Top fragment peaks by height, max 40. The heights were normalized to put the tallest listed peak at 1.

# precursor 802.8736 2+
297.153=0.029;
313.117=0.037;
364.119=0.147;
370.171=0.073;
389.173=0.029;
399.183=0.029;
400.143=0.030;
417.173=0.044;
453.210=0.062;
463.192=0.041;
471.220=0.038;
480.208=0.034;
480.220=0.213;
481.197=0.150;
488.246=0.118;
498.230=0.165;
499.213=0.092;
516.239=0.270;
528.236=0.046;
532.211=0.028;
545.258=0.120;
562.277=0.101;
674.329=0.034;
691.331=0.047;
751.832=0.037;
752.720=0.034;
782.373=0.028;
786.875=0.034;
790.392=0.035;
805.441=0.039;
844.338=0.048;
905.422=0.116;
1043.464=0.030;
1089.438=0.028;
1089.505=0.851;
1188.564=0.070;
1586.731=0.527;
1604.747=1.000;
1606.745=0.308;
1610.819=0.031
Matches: {"QGGSSVPSDVEGSGDVK": 0.90}
Elemental formula: C64H105N19O29
Calculated mass: 1603.7326 Da
Error: +0.1 ppm
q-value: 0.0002
Source protein: 2-oxoglutarate dehydrogenase E1 component (sucA, A0A0H3C4B5)
Taxon: Caulobacter vibrioides
Annotation: b4-NH3 313.117 | b5-NH3 400.143 | b5 417.173 | y9++ 453.210 | a6 488.246 | b6-H2O 498.230 | b6-NH3 499.213 | b6 516.239 | y11++ 545.258 | y6 562.277 | y7 691.331 | y8 790.392 | y9 905.422 | b11 1043.464 | y11 1089.505 | y12 1188.564 | prec 1604.747

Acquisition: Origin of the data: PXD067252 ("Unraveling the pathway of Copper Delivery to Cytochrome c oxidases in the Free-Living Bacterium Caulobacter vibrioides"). Sample organism: Caulobacter vibrioides NA1000. Recorded for this sample: strain: NA1000; material: whole cells. Protease for the digest: trypsin. The experiment used timsTOF Pro as its mass spectrometer.